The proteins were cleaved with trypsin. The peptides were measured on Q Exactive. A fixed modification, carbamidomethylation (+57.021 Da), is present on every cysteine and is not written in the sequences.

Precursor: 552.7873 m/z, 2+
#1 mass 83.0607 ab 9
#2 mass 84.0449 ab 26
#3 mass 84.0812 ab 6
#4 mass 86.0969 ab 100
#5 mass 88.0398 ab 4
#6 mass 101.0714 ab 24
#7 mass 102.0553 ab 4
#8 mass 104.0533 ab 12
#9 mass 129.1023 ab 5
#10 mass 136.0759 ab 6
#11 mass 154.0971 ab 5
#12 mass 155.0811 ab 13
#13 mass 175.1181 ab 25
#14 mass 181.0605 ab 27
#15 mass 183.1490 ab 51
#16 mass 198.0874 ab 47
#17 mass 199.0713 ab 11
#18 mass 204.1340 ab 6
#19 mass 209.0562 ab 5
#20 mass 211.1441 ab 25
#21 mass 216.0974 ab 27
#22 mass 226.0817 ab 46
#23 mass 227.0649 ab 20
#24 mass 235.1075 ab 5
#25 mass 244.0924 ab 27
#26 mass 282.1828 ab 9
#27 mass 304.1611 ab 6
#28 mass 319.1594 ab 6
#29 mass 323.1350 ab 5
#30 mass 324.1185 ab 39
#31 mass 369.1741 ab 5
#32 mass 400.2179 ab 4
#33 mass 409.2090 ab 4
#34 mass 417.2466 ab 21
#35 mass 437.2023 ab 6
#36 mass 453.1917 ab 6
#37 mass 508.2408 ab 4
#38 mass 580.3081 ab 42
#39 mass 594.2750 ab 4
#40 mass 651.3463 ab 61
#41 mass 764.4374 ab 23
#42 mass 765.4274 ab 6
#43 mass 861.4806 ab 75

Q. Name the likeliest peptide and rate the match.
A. QDPLAYLER - secure, 99%

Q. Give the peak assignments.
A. y1 = 175.1181 | y2 = 304.1611 | y3 = 417.2466 | y4 = 580.3081 | y5 = 651.3463 | y7 = 861.4806 | b2 = 244.0924 | y3-NH3 = 400.2179 | b2-H2O = 226.0817 | b2-NH3 = 227.0649 | b3-H2O = 323.1350 | b3-NH3 = 324.1185 | b4-NH3 = 437.2023 | b5-NH3 = 508.2408 | a1 = 101.0714 | a2 = 216.0974 | internal-PL-CO = 183.1490 | internal-PL = 211.1441 | internal-AY = 235.1075 | internal-PLA = 282.1828 | imm(E-H2O) = 84.0449 | imm(L/I) = 86.0969 | imm(D) = 88.0398 | imm(E) = 102.0553 | imm(Y) = 136.0759

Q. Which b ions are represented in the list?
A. b2.

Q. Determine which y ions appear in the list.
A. y1, y2, y3, y4, y5 and y7.

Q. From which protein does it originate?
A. Soluble lytic murein transglycosylase (slt, P0AGC4), residues 179 to 187.

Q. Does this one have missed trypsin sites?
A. Missed sites: 0.